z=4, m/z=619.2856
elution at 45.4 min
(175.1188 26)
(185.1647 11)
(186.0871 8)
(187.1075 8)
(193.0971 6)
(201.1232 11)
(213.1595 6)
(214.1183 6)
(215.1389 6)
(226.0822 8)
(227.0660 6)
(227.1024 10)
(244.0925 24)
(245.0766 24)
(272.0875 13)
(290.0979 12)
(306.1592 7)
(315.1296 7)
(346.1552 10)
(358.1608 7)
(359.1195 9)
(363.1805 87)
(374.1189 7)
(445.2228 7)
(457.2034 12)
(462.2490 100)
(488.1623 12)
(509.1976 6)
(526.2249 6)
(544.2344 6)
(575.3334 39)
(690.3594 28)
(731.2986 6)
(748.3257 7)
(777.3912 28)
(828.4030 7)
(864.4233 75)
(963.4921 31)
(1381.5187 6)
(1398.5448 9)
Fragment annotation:
175.12	y1
185.16	int IV-CO
186.09	int AN
187.11	int VS
213.16	int IV
214.12	b3
226.08	int NE-H2O
227.07	int ED-H2O
244.09	int NE
245.08	int ED
272.09	int SSD-H2O
290.10	int SSD
306.16	y2
315.13	int ANE
346.16	y3-NH3
358.16	int DEI
359.12	int NED
363.18	y3
374.12	int EDE
445.22	y4-NH3
457.20	b5
462.25	y4
488.16	int NEDE
526.22	b6-H2O
544.23	b6
575.33	y5
690.36	y6
731.30	b8-NH3
748.33	b8
777.39	y7
864.42	y8
963.49	y9
1381.52	b13-NH3
1398.54	b13
Sequences that fit:
1) AAANESFGYNEDEIVSSDIVGMR | very strong
Molecular formula: C104H160N28O40S
Mass error: +2.6 ppm
Intensity explained: 93%
Bond coverage: 14 of 22
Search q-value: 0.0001
Protein's organism: Roseburia intestinalis

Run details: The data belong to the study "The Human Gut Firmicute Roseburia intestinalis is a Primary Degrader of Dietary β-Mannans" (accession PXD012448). Sampled organism(s): Roseburia intestinalis L1-82. Conditions of this sample: strain: L1-82; genome: PRJNA30005; medium: YCFA with 0.5% glucose; time: mid-exponential phase. The enzyme used for digestion was trypsin. Spectra were recorded on Q Exactive using HCD fragmentation.